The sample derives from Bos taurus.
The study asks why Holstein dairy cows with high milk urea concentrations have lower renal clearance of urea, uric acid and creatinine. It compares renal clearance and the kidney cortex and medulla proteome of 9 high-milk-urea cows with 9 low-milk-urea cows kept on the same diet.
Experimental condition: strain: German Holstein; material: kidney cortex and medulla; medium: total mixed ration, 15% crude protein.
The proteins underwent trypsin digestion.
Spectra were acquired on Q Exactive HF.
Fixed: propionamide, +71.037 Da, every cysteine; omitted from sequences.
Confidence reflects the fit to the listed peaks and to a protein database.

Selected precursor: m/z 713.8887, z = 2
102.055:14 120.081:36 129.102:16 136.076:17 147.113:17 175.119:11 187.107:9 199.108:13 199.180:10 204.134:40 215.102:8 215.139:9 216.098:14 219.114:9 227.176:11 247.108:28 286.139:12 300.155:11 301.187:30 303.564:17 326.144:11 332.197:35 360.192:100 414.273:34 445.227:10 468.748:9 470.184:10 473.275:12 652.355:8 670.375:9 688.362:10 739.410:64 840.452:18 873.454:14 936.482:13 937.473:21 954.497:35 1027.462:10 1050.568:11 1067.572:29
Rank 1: (fo)-AFILNTPNNPLGK
Confidence: good
Modifications: formylation on the N-terminus; Molecular formula: C65H103N17O19; Error: +0.9 ppm; Backbone bonds with an ion: 8 of 12
Peak annotations:
147.113: y1
204.134: y2
414.273: y4
739.410: y7
840.452: y8
954.497: y9
1067.572: y10
247.108: b2
360.192: b3
473.275: b4
688.362: b6
129.102: y1-H2O
187.107: y2-NH3
936.482: y9-H2O
937.473: y9-NH3
468.748: y9-H2O 2+
1050.568: y10-NH3
219.114: a2
332.197: a3
199.108: internal-TP
199.180: internal-IL-CO
216.098: internal-NT
227.176: internal-IL
326.144: internal-PNN
120.081: F immonium